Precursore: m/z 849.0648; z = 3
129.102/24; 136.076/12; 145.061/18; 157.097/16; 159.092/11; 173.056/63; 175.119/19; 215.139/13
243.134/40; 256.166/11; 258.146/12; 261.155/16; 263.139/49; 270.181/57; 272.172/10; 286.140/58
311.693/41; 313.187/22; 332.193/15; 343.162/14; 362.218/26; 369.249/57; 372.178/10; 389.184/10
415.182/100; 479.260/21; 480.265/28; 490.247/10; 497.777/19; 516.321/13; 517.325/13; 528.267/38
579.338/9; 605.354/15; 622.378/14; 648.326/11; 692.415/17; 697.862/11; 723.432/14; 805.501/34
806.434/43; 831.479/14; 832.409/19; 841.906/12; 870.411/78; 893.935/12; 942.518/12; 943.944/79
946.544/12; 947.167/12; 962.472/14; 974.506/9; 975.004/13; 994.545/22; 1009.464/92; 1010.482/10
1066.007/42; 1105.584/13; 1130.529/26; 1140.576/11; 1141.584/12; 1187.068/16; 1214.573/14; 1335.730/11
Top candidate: (+43.01)-ELELMFGC(+57.02)QVEGDAAETPPRPR
Match confidence: near certain, 99%
Other contenders: n/a
Monoisotopic mass: 2544.1737 Da; Precursor mass error: -0.4 ppm; Protein's organism: Homo sapiens
Ion assignments:
129.102/24 (?); 136.076/12 (?); 145.061/18 (a1); 157.097/16 (?); 159.092/11 (?); 173.056/63 (b1); 175.119/19 (y1); 215.139/13 (int LE-CO)
243.134/40 (int LE); 256.166/11 (?); 258.146/12 (a2); 261.155/16 (?); 263.139/49 (?); 270.181/57 (?); 272.172/10 (y2); 286.140/58 (b2)
311.693/41 (y5²⁺); 313.187/22 (?); 332.193/15 (?); 343.162/14 (?); 362.218/26 (y6²⁺); 369.249/57 (?); 372.178/10 (?); 389.184/10 (?)
415.182/100 (b3); 479.260/21 (?); 480.265/28 (?); 490.247/10 (?); 497.777/19 (y9²⁺); 516.321/13 (?); 517.325/13 (?); 528.267/38 (b4)
579.338/9 (?); 605.354/15 (y5-NH3); 622.378/14 (y5); 648.326/11 (y12²⁺); 692.415/17 (?); 697.862/11 (?); 723.432/14 (y6); 805.501/34 (?)
806.434/43 (?); 831.479/14 (?); 832.409/19 (?); 841.906/12 (y15²⁺); 870.411/78 (y16²⁺); 893.935/12 (?); 942.518/12 (?); 943.944/79 (y17²⁺)
946.544/12 (?); 947.167/12 (?); 962.472/14 (?); 974.506/9 (?); 975.004/13 (?); 994.545/22 (y9); 1009.464/92 (y18²⁺); 1010.482/10 (?)
1066.007/42 (y19²⁺); 1105.584/13 (?); 1130.529/26 (y20²⁺); 1140.576/11 (?); 1141.584/12 (?); 1187.068/16 (y21²⁺); 1214.573/14 (?); 1335.730/11 (?)

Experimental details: organism=Homo sapiens. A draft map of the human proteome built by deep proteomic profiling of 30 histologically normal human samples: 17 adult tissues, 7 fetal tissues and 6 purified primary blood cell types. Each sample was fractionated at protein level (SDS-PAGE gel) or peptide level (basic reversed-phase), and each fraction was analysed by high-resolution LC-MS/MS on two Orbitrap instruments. The proteins underwent trypsin digestion. MS/MS fragmentation: HCD.